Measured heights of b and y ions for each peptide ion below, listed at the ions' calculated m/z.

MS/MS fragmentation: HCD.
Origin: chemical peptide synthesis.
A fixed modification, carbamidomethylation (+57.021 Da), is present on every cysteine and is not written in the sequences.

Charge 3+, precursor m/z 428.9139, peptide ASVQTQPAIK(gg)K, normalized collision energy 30
```
(147.113 0.130) "y1+";
(159.076 0.140) "b2+";
(258.145 0.030) "b3+";
(335.716 0.370) "y5++";
(386.203 0.100) "b4+";
(389.251 0.390) "y2+";
(487.251 0.100) "b5+";
(502.335 0.410) "y3+";
(573.372 0.210) "y4+";
(615.310 0.090) "b6+";
(670.425 1.000) "y5+";
(798.483 0.020) "y6+";
(899.531 0.060) "y7+"
```

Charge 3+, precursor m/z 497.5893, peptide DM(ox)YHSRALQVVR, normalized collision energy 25
```
(175.119 0.050) "y1+";
(263.070 0.180) "b2+";
(274.187 0.020) "y2+";
(373.256 0.050) "y3+";
(403.666 0.050) "b6++";
(421.272 0.070) "y7++";
(426.133 0.030) "b3+";
(439.185 0.060) "b7++";
(464.788 0.390) "y8++";
(495.727 0.080) "b8++";
(501.314 0.130) "y4+";
(533.317 0.600) "y9++";
(559.756 0.070) "b9++";
(563.192 0.040) "b4+";
(609.290 0.040) "b10++";
(614.398 0.030) "y5+";
(614.849 1.000) "y10++";
(685.436 0.030) "y6+"
```

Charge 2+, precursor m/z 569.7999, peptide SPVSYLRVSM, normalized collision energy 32
```
(150.058 0.040) "y1+";
(185.092 0.260) "b2+";
(237.090 0.040) "y2+";
(284.160 0.120) "b3+";
(371.193 0.050) "b4+";
(402.224 0.030) "b7++";
(451.758 0.020) "b8++";
(492.260 0.070) "y4+";
(495.274 0.010) "b9++";
(526.284 0.100) "y9++";
(605.344 0.150) "y5+";
(768.407 0.240) "y6+";
(803.441 0.030) "b7+";
(855.439 1.000) "y7+";
(902.509 0.030) "b8+";
(954.508 0.420) "y8+";
(989.541 0.010) "b9+";
(1051.560 0.010) "y9+"
```

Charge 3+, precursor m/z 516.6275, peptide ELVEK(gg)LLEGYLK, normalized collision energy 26
```
(147.113 0.080) "y1+";
(243.134 0.130) "b2+";
(260.197 0.060) "y2+";
(305.166 0.020) "y5++";
(342.202 0.030) "b3+";
(361.708 0.110) "y6++";
(413.737 0.020) "b6++";
(418.250 0.020) "y7++";
(423.260 0.030) "y3+";
(471.245 0.070) "b4+";
(480.282 0.360) "y4+";
(539.319 0.180) "y8++";
(603.840 0.140) "y9++";
(609.324 1.000) "y5+";
(653.374 0.370) "y10++";
(709.916 0.030) "y11++";
(722.408 0.640) "y6+";
(826.467 0.070) "b6+";
(835.492 0.170) "y7+"
```

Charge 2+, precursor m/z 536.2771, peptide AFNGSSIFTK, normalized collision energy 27
```
(147.113 0.040) "y1+";
(219.113 0.370) "b2+";
(248.160 0.070) "y2+";
(333.156 0.050) "b3+";
(390.177 0.020) "b4+";
(395.229 0.120) "y3+";
(427.224 0.050) "y8++";
(500.759 0.070) "y9++";
(508.313 0.040) "y4+";
(595.345 0.090) "y5+";
(682.377 0.100) "y6+";
(739.398 0.390) "y7+";
(853.441 1.000) "y8+";
(1000.510 0.020) "y9+"
```